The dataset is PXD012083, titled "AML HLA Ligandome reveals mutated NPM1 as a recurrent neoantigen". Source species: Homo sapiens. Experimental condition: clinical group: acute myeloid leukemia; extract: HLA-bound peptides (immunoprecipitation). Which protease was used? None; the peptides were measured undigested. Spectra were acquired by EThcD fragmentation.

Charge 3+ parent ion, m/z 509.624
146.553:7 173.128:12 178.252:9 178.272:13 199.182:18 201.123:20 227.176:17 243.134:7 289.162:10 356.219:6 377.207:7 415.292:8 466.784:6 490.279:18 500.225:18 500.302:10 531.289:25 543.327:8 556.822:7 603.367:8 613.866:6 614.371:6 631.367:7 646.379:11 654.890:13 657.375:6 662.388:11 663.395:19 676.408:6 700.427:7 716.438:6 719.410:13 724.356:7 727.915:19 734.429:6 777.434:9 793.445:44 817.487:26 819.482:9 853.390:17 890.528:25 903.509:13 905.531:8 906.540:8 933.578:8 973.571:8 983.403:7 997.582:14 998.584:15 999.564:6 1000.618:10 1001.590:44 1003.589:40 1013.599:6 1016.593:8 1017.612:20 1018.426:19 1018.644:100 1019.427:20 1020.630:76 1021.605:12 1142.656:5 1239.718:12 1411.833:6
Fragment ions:
1013.599 → y9+
1142.656 → y10+ +E
997.582 → z9+
1239.718 → z11+ +LE
999.564 → b8+
556.822 → b9++ +L
654.890 → b11++ +PV
719.410 → b12++ +E
289.162 → c2+ +RD
531.289 → c4+ +LE
903.509 → c7+ +KPF
1016.593 → c8+ +L
613.866 → c10++ +LP
663.395 → c11++ +V
727.915 → c12++ +E
646.379 → b11-NH3++
614.371 → c10++ isotope
998.584 → z9+ isotope
First choice: RDLEKPFLLPVEA
Match probability: 0.99
PTMs: none; Molecular formula: C71H115N17O20; Intensity explained: 21%; Bond coverage: 9 of 12; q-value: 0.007; Protein match: Elongation factor Tu, mitochondrial (TUFM, P49411); Neutral mass: 1525.850 Da; Residues the ladder does not order: R1-D2, K5-F7